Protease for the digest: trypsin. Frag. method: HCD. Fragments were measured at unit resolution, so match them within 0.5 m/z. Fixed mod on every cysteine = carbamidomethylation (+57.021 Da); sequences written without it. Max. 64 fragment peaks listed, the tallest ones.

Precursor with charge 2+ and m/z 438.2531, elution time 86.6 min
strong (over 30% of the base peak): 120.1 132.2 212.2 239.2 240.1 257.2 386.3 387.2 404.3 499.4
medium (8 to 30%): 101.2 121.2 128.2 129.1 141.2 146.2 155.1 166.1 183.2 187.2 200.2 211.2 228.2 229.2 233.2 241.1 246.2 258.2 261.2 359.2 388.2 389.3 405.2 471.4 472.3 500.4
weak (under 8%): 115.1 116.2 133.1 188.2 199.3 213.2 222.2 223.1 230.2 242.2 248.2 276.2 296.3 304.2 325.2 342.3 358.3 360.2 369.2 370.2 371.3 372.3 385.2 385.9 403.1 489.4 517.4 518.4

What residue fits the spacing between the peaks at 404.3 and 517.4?
The residue matching the gap of 113.1 is leucine or isoleucine (L/I), residue mass 113.1.

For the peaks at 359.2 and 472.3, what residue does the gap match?
Delta = 113.1; match: leucine or isoleucine (L/I) (residue mass 113.1).

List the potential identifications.
1. QQFLINL | 98%

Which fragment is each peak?
a1 at 101.2; imm. F at 120.1; y1 at 132.2; y2-H2O at 228.2; a2 or y2-NH3 at 229.2; b2-H2O at 239.2; b2-NH3 at 240.1; y2 at 246.2; b2 at 257.2; y3-NH3 at 342.3; y3 at 359.2; y3 iso1 at 360.2; b3-H2O at 386.3; b3-NH3 at 387.2; b3-NH3 iso1 at 388.2; b3 at 404.3; b3 iso1 at 405.2; y4 at 472.3; a4 at 489.4; b4-H2O at 499.4; b4 at 517.4; b4 iso1 at 518.4

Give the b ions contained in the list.
b2, b3 and b4.

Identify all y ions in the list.
y1, y2, y3 and y4.